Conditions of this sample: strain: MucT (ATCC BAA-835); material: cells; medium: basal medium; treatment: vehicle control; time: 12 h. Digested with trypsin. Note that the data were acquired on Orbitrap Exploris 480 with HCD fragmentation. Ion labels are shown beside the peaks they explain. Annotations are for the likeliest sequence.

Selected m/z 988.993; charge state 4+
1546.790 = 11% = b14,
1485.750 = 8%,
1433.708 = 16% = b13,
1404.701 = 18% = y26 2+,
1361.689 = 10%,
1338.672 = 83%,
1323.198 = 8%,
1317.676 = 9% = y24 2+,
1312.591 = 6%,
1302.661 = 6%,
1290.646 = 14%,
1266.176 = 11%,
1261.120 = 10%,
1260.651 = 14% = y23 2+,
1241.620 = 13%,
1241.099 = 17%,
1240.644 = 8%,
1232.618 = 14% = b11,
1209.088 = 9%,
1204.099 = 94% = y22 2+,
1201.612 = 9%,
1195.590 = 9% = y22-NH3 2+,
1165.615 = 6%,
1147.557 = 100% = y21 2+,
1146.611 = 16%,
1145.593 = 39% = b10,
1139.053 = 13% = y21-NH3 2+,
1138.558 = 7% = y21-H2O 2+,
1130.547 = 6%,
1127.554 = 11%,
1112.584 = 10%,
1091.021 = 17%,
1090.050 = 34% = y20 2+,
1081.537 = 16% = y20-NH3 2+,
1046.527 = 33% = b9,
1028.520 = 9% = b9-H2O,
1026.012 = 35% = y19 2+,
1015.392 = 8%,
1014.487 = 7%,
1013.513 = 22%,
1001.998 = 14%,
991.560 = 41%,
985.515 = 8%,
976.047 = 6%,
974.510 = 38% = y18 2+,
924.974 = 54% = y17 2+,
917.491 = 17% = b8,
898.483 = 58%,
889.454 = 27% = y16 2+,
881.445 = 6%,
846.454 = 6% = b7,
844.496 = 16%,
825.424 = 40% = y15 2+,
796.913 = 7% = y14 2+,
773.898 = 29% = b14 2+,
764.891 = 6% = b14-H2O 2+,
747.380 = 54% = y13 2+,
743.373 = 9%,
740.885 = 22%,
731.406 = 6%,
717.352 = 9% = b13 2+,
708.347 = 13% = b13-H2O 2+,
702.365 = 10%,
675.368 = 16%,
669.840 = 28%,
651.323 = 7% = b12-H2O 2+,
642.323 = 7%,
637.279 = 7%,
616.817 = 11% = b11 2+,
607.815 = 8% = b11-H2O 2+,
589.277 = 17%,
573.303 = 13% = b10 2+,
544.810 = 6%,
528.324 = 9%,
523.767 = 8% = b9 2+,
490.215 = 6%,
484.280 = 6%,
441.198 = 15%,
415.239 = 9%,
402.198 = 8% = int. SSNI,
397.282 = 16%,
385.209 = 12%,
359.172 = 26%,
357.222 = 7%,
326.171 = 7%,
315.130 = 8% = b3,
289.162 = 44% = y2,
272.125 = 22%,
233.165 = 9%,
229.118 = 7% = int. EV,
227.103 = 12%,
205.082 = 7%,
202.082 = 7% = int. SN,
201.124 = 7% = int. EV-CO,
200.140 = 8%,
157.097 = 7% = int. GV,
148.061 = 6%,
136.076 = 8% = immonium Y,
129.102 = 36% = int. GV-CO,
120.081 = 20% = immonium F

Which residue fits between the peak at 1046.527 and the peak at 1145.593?
Measured gap 99.066 versus residue mass 99.068: a match to valine (V).

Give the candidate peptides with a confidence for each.
EANVYRLAEVSSNIIDQCVAQGVPFGREYGGLLDNR
P(correct): 99%
Other possibilities: n/a
Probably co-isolated: FIGVKEAVFPFNMFPEVDPVLGPEMR/3 at m/z 989.17, with y5 589.277, y6 702.365, b8 844.496, y8 898.483, b9 991.560, y9 1013.513, y10 1112.584, y11 1241.620, y12 1338.672, y13 1485.750